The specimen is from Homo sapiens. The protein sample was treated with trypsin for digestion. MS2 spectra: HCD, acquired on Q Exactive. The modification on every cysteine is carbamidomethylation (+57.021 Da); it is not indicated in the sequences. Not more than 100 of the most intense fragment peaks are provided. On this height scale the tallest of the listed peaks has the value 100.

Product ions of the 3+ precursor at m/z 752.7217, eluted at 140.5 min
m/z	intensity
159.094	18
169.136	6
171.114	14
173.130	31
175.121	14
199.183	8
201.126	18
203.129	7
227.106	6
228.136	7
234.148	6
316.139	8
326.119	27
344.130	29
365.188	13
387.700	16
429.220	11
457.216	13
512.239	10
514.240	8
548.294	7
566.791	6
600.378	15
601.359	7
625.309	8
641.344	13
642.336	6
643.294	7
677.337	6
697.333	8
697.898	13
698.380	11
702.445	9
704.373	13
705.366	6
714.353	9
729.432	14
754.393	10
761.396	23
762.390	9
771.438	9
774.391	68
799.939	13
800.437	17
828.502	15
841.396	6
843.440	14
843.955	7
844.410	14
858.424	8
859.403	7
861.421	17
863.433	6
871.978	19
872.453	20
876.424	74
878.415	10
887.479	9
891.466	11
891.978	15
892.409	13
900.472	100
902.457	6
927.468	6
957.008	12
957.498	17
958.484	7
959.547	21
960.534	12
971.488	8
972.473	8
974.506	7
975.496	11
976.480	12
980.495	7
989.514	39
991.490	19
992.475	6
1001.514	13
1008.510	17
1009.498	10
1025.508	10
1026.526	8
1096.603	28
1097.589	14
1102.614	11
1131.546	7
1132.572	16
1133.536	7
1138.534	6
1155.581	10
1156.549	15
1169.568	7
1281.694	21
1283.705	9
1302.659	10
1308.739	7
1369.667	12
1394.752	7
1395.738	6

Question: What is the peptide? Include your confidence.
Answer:
1) SLESWLTHAMVNIPEEMLR (99%)

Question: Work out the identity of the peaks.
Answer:
| m/z | ion |
|---|---|
| 159.094 | imm W |
| 173.130 | a2 |
| 175.121 | y1 |
| 201.126 | b2 |
| 387.700 | y6(2+) |
| 548.294 | y4 |
| 677.337 | y5 |
| 762.390 | y13-17(2+) |
| 774.391 | y6 |
| 887.479 | y7 |
| 1001.514 | y8 |
| 1025.508 | b9 |
| 1138.534 | b10-18 |
| 1156.549 | b10 |
| 1302.659 | y11 |
| 1369.667 | b12 |

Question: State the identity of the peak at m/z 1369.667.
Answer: The signal at m/z 1369.667 is annotated b12: the first 12 residues (SLESWLTHAMVN), charge 1+.